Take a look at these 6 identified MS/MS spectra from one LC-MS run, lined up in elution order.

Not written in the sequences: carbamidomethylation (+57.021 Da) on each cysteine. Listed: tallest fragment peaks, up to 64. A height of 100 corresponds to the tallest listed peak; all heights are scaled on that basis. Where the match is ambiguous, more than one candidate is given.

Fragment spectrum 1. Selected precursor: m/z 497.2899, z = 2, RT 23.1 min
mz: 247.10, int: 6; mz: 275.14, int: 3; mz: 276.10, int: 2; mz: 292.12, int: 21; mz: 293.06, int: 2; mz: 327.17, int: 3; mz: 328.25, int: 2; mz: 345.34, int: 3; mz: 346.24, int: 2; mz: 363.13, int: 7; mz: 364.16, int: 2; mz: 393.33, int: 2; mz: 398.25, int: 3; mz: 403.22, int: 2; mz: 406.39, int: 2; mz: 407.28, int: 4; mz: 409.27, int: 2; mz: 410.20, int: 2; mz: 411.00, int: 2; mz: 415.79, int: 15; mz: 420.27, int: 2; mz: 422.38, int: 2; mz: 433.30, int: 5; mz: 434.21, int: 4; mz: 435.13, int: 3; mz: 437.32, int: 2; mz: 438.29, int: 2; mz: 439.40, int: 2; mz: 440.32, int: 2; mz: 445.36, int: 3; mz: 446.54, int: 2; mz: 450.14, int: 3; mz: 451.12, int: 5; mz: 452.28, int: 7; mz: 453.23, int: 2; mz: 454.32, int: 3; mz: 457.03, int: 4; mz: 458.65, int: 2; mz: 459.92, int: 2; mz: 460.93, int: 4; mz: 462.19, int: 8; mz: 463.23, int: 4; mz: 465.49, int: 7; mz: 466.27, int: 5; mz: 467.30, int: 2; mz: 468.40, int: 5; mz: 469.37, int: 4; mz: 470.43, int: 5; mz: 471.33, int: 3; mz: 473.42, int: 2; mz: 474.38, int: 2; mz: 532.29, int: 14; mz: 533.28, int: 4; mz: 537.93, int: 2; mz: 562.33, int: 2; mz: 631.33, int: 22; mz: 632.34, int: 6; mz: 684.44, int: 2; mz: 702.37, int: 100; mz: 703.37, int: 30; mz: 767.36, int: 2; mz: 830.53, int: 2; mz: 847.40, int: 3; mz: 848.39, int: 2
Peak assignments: 532.29 (y5), 631.33 (y6 +V), 702.37 (y7 +A), 415.79 (y8^2 +K), 292.12 (b2 +YK), 363.13 (b3 +A), 462.19 (b4 +V), 847.40 (b8), 275.14 (b2-NH3), 364.16 (b3 13C), 632.34 (y6 13C), 703.37 (y7 13C), 848.39 (b8 13C)
Assignment: YKAVVNTAK
Conf.: high
Molecular formula: C45H76N12O13
Precursor error: -0.2 ppm
Bonds covered: 5 of 8
Neutral mass: 992.565 Da

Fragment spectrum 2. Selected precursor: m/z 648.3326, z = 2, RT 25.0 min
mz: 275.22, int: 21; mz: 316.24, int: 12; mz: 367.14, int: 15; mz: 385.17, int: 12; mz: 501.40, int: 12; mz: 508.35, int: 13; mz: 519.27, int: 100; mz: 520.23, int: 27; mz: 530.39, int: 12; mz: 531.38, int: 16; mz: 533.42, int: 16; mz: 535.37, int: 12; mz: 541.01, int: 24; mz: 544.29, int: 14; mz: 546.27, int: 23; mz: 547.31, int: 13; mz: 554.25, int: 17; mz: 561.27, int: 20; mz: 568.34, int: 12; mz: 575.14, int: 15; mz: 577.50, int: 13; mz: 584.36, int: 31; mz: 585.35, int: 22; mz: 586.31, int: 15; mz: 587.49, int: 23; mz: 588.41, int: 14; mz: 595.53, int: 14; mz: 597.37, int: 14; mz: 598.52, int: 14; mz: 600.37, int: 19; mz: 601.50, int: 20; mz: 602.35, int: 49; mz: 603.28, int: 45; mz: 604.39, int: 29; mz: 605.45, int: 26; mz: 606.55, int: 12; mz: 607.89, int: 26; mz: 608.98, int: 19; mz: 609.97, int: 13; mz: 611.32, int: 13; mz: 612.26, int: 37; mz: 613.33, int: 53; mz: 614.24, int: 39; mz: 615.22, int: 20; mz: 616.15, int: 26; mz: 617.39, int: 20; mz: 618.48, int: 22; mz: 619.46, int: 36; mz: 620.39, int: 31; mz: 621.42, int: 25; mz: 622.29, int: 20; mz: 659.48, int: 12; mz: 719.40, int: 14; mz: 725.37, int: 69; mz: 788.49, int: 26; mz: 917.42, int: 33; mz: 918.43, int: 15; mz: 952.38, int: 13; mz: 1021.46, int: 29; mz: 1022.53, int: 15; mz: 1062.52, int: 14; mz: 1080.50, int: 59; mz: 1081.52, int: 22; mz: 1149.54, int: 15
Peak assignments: 275.22 (y3 +AGK), 546.27 (y5 +RD), 659.48 (y6 +L), 788.49 (y7 +E), 917.42 (y8 +E), 1080.50 (y9 +Y), 508.35 (b4), 1021.46 (b8), 1149.54 (b10 +AG), 1062.52 (y9-H2O), 918.43 (y8 13C), 1022.53 (b8 13C), 1081.52 (y9 13C)
Assignment: SKYEELRDAGK
Conf.: high
Molecular formula: C55H90N16O20
Precursor error: -0.8 ppm
Bonds covered: 7 of 10
Neutral mass: 1294.651 Da

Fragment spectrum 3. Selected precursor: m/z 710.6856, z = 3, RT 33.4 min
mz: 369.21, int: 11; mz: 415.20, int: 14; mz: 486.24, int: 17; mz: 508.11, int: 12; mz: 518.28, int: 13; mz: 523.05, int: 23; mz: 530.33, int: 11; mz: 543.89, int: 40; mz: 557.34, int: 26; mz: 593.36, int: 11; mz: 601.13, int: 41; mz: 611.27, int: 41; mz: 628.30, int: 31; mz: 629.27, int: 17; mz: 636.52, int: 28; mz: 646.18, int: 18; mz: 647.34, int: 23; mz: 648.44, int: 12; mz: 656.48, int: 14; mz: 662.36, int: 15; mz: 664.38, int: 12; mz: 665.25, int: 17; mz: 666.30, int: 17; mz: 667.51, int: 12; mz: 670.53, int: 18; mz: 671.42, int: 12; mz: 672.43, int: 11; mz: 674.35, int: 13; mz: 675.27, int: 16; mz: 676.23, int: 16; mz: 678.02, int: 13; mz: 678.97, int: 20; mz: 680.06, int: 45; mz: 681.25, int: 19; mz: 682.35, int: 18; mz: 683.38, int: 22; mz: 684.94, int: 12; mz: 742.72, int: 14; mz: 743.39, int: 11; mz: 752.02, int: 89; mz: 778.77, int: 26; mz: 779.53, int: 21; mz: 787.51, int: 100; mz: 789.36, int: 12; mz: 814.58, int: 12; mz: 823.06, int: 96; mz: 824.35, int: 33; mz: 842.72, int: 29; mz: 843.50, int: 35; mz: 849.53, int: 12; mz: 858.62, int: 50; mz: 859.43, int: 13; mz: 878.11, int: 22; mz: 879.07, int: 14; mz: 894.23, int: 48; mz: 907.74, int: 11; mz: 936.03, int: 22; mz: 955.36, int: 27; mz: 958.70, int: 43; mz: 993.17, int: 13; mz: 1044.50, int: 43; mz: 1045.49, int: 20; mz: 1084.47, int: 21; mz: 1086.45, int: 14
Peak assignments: 518.28 (y5), 647.34 (y6 +E), 789.36 (y8 +AA), 1044.50 (y11 +PSA), 523.05 (y11^2), 601.13 (y12^2 +R), 636.52 (y13^2 +A), 680.06 (y14^2 +S), 752.02 (y16^2 +SG), 787.51 (y17^2 +A), 823.06 (y18^2 +A), 858.62 (y19^2 +A), 894.23 (y20^2 +A), 958.70 (y21^2 +E), 415.20 (b4), 486.24 (b5 +A), 557.34 (b6 +A), 628.30 (b7 +A), 1086.45 (b12), 543.89 (b12^2), 842.72 (b19^2), 878.11 (b20^2 +A), 629.27 (b7 13C), 648.44 (y6 13C), 1045.49 (y11 13C)
Assignment: DVEAAAASGSARPSAAAEAAQTK
Conf.: high
Molecular formula: C86H144N28O35
Precursor error: +0.0 ppm
Bonds covered: 15 of 22
Neutral mass: 2129.035 Da

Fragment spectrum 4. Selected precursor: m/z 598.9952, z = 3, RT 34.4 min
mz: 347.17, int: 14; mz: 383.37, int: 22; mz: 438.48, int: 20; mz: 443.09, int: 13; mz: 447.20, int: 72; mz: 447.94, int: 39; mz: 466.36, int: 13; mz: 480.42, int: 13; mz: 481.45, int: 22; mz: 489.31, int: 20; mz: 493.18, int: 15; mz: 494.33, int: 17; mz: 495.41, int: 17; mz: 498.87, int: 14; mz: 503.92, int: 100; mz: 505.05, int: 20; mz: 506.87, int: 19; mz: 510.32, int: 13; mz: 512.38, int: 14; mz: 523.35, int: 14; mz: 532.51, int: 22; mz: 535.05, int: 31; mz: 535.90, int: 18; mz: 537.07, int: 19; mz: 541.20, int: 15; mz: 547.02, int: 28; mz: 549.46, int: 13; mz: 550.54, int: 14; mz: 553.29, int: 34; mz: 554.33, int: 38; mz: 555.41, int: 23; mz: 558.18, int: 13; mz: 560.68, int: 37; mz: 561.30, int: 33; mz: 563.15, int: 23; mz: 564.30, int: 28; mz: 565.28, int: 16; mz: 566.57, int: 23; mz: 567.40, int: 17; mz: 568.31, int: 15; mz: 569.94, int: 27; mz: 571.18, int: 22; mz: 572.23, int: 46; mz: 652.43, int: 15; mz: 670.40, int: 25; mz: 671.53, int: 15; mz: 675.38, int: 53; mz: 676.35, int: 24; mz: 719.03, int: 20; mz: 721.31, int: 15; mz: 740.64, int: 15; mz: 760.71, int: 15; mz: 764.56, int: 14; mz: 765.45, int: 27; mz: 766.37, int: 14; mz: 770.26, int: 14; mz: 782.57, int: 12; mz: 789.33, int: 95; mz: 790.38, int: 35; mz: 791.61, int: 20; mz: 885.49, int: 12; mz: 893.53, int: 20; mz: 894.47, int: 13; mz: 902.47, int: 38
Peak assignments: 347.17 (y3 +AEK), 561.30 (y5 +TI), 675.38 (y7 +GG), 789.33 (y8 +N), 902.47 (y9 +I), 572.23 (y11^2 +IQ), 523.35 (b5), 765.45 (b7 +EI), 383.37 (b7^2), 893.53 (b8 +Q), 447.20 (b8^2), 503.92 (b9^2 +I), 560.68 (b10^2 +N), 676.35 (y7 13C), 766.37 (b7 13C), 790.38 (y8 13C), 894.47 (b8 13C)
Assignment: KAHVSEIQINGGTIAEK
Conf.: high
Molecular formula: C77H131N23O26
Precursor error: +0.1 ppm
Bonds covered: 8 of 16
Neutral mass: 1793.964 Da

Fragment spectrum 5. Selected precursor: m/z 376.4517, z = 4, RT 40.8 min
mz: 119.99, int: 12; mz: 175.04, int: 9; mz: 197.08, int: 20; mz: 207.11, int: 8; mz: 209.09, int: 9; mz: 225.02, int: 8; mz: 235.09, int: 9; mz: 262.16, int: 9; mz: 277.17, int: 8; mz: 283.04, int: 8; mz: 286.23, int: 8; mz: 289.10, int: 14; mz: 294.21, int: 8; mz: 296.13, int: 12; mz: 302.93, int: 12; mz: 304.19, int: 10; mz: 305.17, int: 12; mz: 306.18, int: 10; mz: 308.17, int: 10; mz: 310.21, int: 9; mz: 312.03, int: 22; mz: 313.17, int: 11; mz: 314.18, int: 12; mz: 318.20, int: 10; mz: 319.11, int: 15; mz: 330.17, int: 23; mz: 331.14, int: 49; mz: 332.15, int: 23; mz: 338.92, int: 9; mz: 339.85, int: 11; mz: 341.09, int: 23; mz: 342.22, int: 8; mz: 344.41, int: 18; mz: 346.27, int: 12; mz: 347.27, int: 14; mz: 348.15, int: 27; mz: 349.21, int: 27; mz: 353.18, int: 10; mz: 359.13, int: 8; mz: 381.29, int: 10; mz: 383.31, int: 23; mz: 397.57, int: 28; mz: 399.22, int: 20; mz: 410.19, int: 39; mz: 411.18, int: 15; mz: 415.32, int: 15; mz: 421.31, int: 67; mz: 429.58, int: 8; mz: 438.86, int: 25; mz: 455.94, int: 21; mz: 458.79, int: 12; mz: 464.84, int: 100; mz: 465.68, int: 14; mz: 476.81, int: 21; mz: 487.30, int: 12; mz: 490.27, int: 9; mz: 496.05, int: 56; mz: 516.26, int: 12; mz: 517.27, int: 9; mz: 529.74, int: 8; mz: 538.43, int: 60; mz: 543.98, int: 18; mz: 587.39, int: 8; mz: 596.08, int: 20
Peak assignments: 175.04 (y1 +R), 312.03 (y2 +H), 399.22 (y3 +S), 383.31 (y6^2 +RPL), 464.84 (y7^2 +Y), 538.43 (y8^2 +F), 421.31 (y10^3 +AD), 496.05 (b8^2), 225.02 (b2-NH3), 410.19 (b4-H2O), 119.99 (immonium F), 411.18 (b4-H2O 13C)
Assignment: QIADFYRPLSHR
Conf.: high
Molecular formula: C68H103N21O18
Precursor error: -0.9 ppm
Bonds covered: 8 of 11
Neutral mass: 1501.778 Da

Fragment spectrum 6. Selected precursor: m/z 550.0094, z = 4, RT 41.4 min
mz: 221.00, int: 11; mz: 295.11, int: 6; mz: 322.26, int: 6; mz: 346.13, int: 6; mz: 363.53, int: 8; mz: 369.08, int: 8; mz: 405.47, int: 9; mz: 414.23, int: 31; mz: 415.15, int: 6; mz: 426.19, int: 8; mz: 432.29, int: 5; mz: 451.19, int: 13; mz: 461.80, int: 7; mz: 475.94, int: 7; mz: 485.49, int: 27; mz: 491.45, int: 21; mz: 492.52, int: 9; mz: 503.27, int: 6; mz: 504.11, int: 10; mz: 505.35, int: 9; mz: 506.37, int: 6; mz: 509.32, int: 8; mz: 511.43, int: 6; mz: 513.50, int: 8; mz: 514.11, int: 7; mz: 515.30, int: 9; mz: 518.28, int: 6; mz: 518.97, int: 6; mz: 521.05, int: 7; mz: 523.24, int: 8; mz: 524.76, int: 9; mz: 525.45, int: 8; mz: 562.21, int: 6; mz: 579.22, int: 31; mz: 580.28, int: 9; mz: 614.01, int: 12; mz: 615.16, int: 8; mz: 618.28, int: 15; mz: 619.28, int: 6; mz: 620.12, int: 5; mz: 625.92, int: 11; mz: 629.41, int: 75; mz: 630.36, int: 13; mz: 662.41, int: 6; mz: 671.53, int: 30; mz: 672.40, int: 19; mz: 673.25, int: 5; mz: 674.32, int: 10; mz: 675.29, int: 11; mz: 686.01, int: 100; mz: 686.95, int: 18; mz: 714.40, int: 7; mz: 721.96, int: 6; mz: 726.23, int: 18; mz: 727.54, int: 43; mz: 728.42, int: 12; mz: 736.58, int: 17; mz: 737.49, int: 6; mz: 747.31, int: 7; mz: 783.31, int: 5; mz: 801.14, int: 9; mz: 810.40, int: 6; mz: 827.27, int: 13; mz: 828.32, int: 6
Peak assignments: 322.26 (y2 +M(+15.99)R), 451.19 (y3 +E), 579.22 (y4 +Q), 726.23 (y5 +M(+15.99)), 827.27 (y6 +T), 414.23 (y6^2), 714.40 (b6), 426.19 (b7^2 +H), 629.41 (b11^2), 686.01 (b12^2 +I), 736.58 (b13^2 +T), 491.45 (b13^3), 562.21 (y4-NH3), 727.54 (b13-H2O^2), 580.28 (y4 13C), 828.32 (y6 13C)
Assignment: VDRPVFHAGDYITM(+15.99)QEM(+15.99)R
Conf.: high
Molecular formula: C94H145N27O30S2
Precursor error: -0.3 ppm
Bonds covered: 8 of 17
Neutral mass: 2196.008 Da

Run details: The origin of the sample is Trypanosoma cruzi Dm28c. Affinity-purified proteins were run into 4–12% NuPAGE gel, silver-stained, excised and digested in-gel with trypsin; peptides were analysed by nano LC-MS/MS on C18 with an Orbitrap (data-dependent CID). Experimental condition: strain: Dm28c; treatment: pull-down bait TcSub2. enzyme=trypsin. Acquisition instrument: LTQ Orbitrap XL ETD. MS2 resolution: low (0.5 m/z tolerance).